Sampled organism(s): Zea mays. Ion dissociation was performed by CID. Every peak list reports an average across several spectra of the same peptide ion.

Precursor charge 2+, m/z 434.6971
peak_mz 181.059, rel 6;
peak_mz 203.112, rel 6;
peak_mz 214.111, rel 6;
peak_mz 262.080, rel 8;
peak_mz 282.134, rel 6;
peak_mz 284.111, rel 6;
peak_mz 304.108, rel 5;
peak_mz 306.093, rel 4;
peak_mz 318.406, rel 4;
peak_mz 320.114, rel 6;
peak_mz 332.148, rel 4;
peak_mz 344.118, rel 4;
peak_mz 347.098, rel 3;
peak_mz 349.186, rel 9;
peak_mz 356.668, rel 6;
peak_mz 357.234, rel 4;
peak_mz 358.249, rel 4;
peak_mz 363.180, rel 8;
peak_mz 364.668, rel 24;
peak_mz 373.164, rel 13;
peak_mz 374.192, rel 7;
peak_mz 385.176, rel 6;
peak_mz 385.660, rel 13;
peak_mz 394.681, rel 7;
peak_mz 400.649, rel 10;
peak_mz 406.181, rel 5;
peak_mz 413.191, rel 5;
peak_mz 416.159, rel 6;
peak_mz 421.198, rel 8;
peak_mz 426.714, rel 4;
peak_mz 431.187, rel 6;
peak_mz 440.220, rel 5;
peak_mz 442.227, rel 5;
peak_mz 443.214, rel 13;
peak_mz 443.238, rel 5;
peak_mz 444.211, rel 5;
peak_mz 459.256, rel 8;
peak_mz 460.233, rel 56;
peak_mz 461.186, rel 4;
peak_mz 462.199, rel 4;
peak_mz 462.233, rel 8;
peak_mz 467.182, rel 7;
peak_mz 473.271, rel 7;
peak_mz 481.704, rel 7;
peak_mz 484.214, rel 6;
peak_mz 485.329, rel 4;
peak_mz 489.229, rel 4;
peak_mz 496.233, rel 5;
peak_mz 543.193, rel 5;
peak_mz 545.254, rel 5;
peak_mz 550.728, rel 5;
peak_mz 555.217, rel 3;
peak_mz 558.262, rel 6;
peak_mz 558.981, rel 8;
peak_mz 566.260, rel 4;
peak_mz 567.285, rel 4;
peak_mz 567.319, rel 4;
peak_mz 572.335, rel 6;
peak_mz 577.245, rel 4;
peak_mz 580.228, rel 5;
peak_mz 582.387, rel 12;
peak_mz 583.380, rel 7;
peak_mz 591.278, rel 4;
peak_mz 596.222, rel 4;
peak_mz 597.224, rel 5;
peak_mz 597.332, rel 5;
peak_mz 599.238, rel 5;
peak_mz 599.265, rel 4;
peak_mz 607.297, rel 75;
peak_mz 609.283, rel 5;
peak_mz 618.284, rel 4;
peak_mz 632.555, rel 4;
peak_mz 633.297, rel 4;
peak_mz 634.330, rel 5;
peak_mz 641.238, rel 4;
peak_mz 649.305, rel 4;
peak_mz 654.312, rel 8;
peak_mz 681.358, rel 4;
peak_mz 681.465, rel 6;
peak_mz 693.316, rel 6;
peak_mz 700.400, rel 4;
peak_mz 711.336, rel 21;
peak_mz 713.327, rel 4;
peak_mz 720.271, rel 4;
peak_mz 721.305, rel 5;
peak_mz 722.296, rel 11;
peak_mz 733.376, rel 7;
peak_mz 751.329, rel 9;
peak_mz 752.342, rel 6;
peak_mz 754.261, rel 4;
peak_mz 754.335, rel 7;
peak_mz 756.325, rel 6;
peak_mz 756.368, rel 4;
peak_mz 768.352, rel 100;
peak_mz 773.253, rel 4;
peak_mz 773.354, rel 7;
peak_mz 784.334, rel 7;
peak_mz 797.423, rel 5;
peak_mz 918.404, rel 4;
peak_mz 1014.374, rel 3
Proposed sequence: NM[Oxidation]FPSEK (99%)
Molecular formula: C37H57N9O13S; Calculated monoisotopic mass: 867.3797 Da; Matched intensity: 22%; Residues the ladder does not order: S5-K7
Fragment matches:
y3	363.180
y4	460.233
y5	607.297
y6	754.335
b2	262.080
y4-H2O	442.227
y4-NH3	443.214
y4-NH3 iso1	444.211